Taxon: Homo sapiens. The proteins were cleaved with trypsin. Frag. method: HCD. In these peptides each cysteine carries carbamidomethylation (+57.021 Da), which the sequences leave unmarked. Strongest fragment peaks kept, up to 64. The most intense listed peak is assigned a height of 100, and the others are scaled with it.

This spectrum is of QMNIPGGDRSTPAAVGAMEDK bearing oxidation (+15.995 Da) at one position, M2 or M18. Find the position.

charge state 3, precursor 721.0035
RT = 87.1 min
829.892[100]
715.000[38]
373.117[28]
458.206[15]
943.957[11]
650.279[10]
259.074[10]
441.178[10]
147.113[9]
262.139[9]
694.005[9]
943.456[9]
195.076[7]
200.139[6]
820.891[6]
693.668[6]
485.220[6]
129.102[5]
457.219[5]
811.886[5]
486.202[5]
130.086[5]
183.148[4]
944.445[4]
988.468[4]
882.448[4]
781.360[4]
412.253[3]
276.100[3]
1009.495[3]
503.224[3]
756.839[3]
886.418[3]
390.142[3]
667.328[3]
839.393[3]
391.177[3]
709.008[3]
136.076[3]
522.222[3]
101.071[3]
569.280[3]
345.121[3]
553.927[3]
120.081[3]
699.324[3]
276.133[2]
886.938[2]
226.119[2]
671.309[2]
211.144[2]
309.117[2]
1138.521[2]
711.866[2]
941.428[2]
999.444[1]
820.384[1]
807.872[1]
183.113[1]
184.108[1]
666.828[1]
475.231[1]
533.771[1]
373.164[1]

The ions y6 at 650.279, y17^2 at 829.892 and y19^2 at 943.456 fit M2 and not M18. The residue carrying it is M2: QM[Oxidation]NIPGGDRSTPAAVGAMEDK.

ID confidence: 99%
Identified fragments:
147.11 y1
262.14 y2
391.18 y3
522.22 y4
650.28 y6
820.38 y8
988.47 y10
666.83 y13^2
781.36 y16^2
829.89 y17^2
943.46 y19^2
276.10 b2
390.14 b3
503.22 b4
671.31 b13^2
129.10 y1-H2O
130.09 y1-NH3
820.89 y17-H2O^2
259.07 b2-NH3
373.12 b3-NH3
485.22 b4-H2O
486.20 b4-NH3
811.89 b17-NH3^2
941.43 b19-H2O^2
999.44 b20-NH3^2
101.07 a1
475.23 a4
715.00 precursor-H2O^3
183.15 int(IP-CO)
211.14 int(IP)
943.96 y19^2 iso1